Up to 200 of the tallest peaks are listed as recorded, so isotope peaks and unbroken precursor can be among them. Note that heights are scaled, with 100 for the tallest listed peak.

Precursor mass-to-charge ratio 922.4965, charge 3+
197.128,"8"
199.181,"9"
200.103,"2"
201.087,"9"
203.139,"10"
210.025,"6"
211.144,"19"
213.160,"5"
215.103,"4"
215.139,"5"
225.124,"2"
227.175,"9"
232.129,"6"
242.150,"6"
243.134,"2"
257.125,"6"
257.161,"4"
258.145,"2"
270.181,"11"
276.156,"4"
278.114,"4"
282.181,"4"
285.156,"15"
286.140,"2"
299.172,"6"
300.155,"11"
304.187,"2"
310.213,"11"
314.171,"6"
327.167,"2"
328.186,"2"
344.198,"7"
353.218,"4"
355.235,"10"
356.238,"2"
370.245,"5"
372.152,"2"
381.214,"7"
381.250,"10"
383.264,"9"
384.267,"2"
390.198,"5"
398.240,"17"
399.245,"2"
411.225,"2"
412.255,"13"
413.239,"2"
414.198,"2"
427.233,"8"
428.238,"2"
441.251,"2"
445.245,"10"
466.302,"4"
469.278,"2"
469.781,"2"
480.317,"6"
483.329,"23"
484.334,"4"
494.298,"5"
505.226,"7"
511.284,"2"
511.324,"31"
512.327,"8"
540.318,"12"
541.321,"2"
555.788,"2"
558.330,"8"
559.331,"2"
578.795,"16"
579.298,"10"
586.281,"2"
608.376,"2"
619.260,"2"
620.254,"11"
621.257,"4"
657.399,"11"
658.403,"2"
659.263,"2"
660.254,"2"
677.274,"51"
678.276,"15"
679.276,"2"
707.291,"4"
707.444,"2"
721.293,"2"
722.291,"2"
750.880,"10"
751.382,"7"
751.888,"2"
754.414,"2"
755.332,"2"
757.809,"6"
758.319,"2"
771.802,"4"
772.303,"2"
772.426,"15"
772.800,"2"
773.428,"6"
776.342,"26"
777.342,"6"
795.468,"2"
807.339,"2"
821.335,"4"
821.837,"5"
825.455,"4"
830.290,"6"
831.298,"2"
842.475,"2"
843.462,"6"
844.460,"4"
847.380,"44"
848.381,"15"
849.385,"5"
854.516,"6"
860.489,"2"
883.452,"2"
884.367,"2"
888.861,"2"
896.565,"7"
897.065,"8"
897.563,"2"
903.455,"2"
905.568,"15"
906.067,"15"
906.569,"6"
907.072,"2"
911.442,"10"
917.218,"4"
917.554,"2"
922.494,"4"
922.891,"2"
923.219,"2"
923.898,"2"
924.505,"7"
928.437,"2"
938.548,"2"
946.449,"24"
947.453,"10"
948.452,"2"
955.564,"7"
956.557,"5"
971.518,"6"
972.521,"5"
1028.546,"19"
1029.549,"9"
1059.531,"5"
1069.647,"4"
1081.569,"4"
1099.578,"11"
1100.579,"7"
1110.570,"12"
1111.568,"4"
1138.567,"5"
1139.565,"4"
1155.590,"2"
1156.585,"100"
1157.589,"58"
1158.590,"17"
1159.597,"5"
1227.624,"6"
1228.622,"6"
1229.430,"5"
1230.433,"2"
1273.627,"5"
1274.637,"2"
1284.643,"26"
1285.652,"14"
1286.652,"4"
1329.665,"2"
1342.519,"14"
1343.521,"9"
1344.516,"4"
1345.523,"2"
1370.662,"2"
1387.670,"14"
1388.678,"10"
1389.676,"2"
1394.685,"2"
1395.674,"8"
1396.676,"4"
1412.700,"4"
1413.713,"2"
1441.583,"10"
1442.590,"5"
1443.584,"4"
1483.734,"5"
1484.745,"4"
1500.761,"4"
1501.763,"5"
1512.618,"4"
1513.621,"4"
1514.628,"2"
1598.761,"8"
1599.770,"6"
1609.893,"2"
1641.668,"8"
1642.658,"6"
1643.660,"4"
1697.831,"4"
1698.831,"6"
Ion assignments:
ion	m/z
VP internal	197.128
a2	199.181
AQ internal	200.103
PL internal	211.144
IV internal	213.160
VD internal	215.103
TI internal	215.139
b2	227.175
LQ internal	242.150
AQG internal	257.125
y2-H2O	258.145
VAV internal	270.181
y2	276.156
APL internal	282.181
QGV internal	285.156
VDA internal	286.140
LQG internal	299.172
PLV internal	310.213
IVD internal	328.186
PVF internal	344.198
GVPV internal	353.218
b3	355.235
b3 13C	356.238
DAQG internal	372.152
APLV internal	381.250
LVAV internal	383.264
LVAV internal 13C	384.267
y3	390.198
LQGV internal	398.240
LQGV internal 13C	399.245
b4	412.255
VDAQ internal	414.198
PVFT internal	445.245
PLVAV internal	480.317
a5	483.329
a5 13C	484.334
b5-NH3	494.298
y4	505.226
b5	511.324
b5 13C	512.327
PVFTI internal	558.330
PVFTI internal 13C	559.331
y11 2+	578.795
y11 2+ 13C	579.298
b6	608.376
y5	620.254
y5 13C	621.257
PVFTIV internal	657.399
PVFTIV internal 13C	658.403
y6-H2O	659.263
y6-NH3	660.254
y6	677.274
y6 13C	678.276
y6 13C2	679.276
b7	707.444
y7	776.342
y7 13C	777.342
y8	847.380
y8 13C	848.381
y8 13C2	849.385
b8	854.516
parent 3+	922.494
y9-H2O	928.437
y9	946.449
y9 13C	947.453
y9 13C2	948.452
b9	955.564
y10	1059.531
y11-H2O	1138.567
y11-H2O 13C	1139.565
y11	1156.585
y11 13C	1157.589
y11 13C2	1158.590
y11 13C3	1159.597
y12	1227.624
y12 13C	1228.622
y13	1284.643
y13 13C	1285.652
y13 13C2	1286.652
y14-H2O	1394.685
y14-NH3	1395.674
y14-NH3 13C	1396.676
y14	1412.700
y14 13C	1413.713
y15	1483.734
y15 13C	1484.745
y16	1598.761
y16 13C	1599.770
b16	1609.893
y17	1697.831
y17 13C	1698.831
Rank 1: ILQGVPVFTIVDAQGAPLVAVGN[+0.9840]DNEK 0.99
Modifications: deamidation on N23
Elemental formula: C124H201N31O40
Monoisotopic mass: 2764.4647 Da
Mass error: +1.1 ppm
Explained intensity: 63%
Protein match: Slr0924 protein (slr0924, Q55386)
Location: 84-110

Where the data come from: The sample is from Synechocystis sp. PCC 6803 substr. GT-I. Recorded for this sample: strain: PCC 6803 substrain GT-I; material: cells; medium: BG-11; setting: turbidostat photobioreactor, artificial day-night light regime, 7% CO2. The protease here was trypsin. The measurements used Q Exactive HF as the mass spectrometer and HCD for fragmentation.